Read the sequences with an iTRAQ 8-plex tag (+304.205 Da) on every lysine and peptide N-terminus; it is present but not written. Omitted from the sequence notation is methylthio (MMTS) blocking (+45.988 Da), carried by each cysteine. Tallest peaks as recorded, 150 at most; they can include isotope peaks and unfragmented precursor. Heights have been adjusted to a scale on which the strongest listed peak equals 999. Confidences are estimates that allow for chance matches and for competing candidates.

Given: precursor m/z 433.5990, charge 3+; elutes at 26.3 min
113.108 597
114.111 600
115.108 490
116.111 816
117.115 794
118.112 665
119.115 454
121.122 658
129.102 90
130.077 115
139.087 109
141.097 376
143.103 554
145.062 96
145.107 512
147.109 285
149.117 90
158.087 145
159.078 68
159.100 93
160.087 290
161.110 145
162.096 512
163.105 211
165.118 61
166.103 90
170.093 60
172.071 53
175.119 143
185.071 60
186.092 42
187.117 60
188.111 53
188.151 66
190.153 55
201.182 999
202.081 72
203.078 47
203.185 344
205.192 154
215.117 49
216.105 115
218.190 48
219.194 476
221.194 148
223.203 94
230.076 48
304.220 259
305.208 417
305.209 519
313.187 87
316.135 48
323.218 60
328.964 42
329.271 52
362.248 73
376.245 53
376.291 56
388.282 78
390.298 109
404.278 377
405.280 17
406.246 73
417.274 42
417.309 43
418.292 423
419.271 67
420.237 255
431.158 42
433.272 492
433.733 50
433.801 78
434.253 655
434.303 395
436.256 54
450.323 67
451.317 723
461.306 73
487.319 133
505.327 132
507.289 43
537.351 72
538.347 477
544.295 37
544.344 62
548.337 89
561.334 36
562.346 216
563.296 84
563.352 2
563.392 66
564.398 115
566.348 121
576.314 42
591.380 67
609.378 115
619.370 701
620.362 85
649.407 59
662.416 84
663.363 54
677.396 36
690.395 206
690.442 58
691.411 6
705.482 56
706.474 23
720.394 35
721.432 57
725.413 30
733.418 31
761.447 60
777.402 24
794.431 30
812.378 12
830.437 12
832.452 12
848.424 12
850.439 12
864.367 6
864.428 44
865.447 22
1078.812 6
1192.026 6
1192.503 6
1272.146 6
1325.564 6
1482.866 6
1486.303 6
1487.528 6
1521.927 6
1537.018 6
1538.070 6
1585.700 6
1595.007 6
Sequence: VTGGAASK - very high
Modifications: only the fixed ones
Mass error: -4.9 ppm
Explained intensity: 42%
Bonds covered: 7 of 7
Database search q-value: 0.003
Protein: Large ribosomal subunit protein uL29 (RPL35, P42766)
Taxon: Homo sapiens
What each peak is: reporter 113.108 | reporter 114.111 | reporter 115.108 | reporter 116.111 | reporter 117.115 | reporter 118.112 | reporter 119.115 | reporter 121.122 | cleaved tag 305.209 | a1 376.291 | b1 404.278 | b1 13C 405.280 | y1 451.317 | b2-H2O 487.319 | b2 505.327 | y2 538.347 | b3-H2O 544.344 | b3 562.346 | b3 13C 563.352 | y3-H2O 591.380 | y3 609.378 | b4 619.370 | y4-H2O 662.416 | b5 690.395 | b6 761.447

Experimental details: The sample under study is from Homo sapiens. Sample details: strain: Calu-3; material: cells. Peptides were generated by digestion with trypsin. MS used: TripleTOF 5600.